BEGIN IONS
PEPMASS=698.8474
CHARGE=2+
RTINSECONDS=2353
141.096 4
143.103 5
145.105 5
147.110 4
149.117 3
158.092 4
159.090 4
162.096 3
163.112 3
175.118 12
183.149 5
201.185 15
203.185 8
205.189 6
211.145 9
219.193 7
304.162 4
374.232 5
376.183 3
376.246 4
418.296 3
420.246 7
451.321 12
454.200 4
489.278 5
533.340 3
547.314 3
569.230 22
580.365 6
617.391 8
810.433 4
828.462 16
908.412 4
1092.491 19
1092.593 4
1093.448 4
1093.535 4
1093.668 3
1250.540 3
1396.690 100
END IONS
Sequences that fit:
1. [+304.2054]-C[+45.9877]DEPILSNR (0.90)
PTMs: an iTRAQ 8-plex tag on the N-terminus and methylthio (MMTS) blocking on C1; Precursor error: +0.7 ppm; Explained intensity: 48%; Backbone bonds with an ion: 3 of 8; Measured neutral mass: 1395.680 Da
Peak assignments:
precursor: 1396.690
b2: 569.230
y7: 828.462
y1: 175.118
y4: 489.278
y1-NH3: 158.092
y7-H2O: 810.433
b5: 908.412

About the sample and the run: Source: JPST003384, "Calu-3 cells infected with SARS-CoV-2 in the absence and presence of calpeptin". The sample was taken from Homo sapiens. Experimental condition: strain: Calu-3; material: cells. Proteolysis was carried out with trypsin. Analysis was carried out on TripleTOF 5600.